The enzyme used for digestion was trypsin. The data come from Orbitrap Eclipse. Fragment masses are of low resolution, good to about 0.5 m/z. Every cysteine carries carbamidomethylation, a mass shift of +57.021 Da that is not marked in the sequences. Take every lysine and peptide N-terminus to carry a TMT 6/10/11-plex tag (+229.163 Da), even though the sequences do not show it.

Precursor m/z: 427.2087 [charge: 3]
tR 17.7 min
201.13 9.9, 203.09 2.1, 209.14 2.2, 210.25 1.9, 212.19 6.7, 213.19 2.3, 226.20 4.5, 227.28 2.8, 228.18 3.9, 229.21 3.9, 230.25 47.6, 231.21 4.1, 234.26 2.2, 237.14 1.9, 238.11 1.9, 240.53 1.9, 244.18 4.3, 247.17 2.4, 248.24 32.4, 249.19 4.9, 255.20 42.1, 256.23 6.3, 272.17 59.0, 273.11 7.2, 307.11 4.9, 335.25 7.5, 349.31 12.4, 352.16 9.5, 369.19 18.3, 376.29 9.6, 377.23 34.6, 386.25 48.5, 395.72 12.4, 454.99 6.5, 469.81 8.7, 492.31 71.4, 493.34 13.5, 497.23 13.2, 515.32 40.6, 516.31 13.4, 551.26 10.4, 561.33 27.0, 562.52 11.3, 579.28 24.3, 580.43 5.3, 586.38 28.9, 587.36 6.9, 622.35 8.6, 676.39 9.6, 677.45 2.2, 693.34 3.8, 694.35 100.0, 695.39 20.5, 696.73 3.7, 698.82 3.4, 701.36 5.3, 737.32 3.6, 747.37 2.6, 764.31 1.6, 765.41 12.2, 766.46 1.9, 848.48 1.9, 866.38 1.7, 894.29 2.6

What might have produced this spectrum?
1) FDSDAENPR - secure

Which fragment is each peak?
272.17 y2, 386.25 y3, 515.32 y4, 586.38 y5, 701.36 y6, 377.23 b1, 492.31 b2, 579.28 b3, 694.35 b4, 765.41 b5, 894.29 b6, 255.20 y2-NH3, 369.19 y3-NH3, 497.23 y4-H2O, 561.33 b3-H2O, 676.39 b4-H2O, 747.37 b5-H2O, 349.31 a1, 551.26 a3, 493.34 b2 13C, 516.31 y4 13C, 562.52 b3-H2O 13C, 580.43 b3 13C, 587.36 y5 13C, 677.45 b4-H2O 13C, 695.39 b4 13C, 766.46 b5 13C

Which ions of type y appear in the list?
y2, y3, y4, y5 and y6.

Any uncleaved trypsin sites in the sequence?
No site was missed.